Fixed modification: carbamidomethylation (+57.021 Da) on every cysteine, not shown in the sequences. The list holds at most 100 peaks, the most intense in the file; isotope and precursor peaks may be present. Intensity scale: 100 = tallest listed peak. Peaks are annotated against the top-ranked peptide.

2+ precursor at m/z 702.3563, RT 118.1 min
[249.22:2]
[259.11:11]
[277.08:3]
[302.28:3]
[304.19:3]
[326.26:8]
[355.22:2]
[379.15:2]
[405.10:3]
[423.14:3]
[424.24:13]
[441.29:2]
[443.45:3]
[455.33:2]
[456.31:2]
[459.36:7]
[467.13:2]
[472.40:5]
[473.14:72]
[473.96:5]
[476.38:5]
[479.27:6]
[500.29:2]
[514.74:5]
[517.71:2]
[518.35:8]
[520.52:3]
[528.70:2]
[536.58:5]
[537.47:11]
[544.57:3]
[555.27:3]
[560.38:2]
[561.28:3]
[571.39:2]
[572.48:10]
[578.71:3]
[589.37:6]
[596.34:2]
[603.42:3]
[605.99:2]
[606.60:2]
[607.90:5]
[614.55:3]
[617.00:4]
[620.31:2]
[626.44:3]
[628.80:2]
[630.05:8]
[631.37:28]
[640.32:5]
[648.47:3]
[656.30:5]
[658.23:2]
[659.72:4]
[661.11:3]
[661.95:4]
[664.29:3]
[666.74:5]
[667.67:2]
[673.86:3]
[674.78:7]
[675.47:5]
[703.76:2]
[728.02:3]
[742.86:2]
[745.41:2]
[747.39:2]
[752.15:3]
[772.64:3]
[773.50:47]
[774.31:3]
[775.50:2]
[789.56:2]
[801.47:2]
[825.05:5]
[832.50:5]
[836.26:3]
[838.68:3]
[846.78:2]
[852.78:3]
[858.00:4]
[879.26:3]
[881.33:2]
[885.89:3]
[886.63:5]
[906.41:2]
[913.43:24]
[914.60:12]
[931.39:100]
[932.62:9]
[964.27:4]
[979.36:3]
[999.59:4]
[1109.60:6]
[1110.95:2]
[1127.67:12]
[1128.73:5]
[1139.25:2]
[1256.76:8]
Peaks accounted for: y2-H2O = 259.11, y2 = 277.08, b4 = 405.10, y4-H2O = 455.33, y4 = 473.14, y4 isotope = 473.96, b5-H2O = 500.29, b5 = 518.35, y5 = 572.48, b6 = 631.37, b7 = 745.41, y7 = 773.50, y7 isotope = 774.31, b8 = 832.50, y8 = 886.63, b9-H2O = 913.43, b9 = 931.39, y9 = 999.59, b11-H2O = 1109.60, b11 = 1127.67, b11 isotope = 1128.73, b12 = 1256.76
What it could be:
* AFADLINSVPVEE (99%)
Modified residues: none
Chemical formula: C63H98N14O22
Theoretical neutral mass: 1402.6980 Da
Precursor error: +0.0 ppm
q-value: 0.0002
Source protein: Carboxypeptidase Y (cpy1, O13849)
Observed mass: 1402.698 Da
Order not fixed by the main ion series: A1-D4, P10-V11

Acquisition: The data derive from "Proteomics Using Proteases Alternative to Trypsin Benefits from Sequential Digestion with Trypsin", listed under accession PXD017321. Taxon: Schizosaccharomyces pombe OY26. Recorded for this sample: strain: oy26; material: whole cell lysate; extract: in-gel digest with GluC. Digestion enzyme: Glu-C. MS2 spectra: CID, acquired on LTQ Orbitrap Elite. The fragment scans are low resolution (about ±0.5 m/z).